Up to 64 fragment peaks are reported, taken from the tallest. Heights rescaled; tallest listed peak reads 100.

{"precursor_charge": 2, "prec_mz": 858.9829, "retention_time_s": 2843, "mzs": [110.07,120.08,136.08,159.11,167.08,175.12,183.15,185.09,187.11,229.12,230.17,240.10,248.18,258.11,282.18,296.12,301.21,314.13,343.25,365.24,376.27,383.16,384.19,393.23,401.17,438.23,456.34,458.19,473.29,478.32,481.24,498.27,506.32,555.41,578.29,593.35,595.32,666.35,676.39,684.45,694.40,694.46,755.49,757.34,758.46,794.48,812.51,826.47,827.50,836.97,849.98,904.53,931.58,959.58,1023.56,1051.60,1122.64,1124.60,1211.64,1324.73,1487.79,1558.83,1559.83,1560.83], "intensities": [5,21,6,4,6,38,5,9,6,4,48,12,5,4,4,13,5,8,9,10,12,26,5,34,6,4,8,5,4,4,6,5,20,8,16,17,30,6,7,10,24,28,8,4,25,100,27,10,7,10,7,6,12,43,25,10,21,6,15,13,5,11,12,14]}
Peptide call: [+229.1629]-YLSTPLFAPPPER
Confidence: 0.99
Molecular formula: C79[13C]4H126N17[15N]O21 | Error: +3.7 ppm | Intensity explained: 45% | Backbone bonds with an ion: 9 of 12 | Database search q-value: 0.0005 | Observed mass: 1715.951 Da | Residues the ladder does not order: P5-L6, P10-E12
What each peak is:
175.12,y1
498.27,y4
595.32,y5
666.35,y6
1023.56,y9
1124.60,y10
1211.64,y11
1324.73,y12
393.23,b1
506.32,b2
593.35,b3
694.40,b4
904.53,b6
1051.60,b7
1122.64,b8
384.19,y3-NH3
481.24,y4-NH3
578.29,y5-NH3
676.39,b4-H2O
365.24,a1
478.32,a2
849.98,p-H2O++
120.08,imm F
136.08,imm Y
230.17,whole tag

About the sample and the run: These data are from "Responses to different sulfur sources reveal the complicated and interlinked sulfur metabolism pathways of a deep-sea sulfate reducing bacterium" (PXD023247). Species: Oceanidesulfovibrio marinus. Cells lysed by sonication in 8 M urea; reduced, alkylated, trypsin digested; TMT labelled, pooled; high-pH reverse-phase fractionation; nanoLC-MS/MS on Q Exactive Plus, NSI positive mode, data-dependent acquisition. Recorded for this sample: run type: fraction series; strain: CS1; material: cells. The digestion used trypsin. The peptide ions were fragmented by HCD; the mass spectrometer was Q Exactive Plus.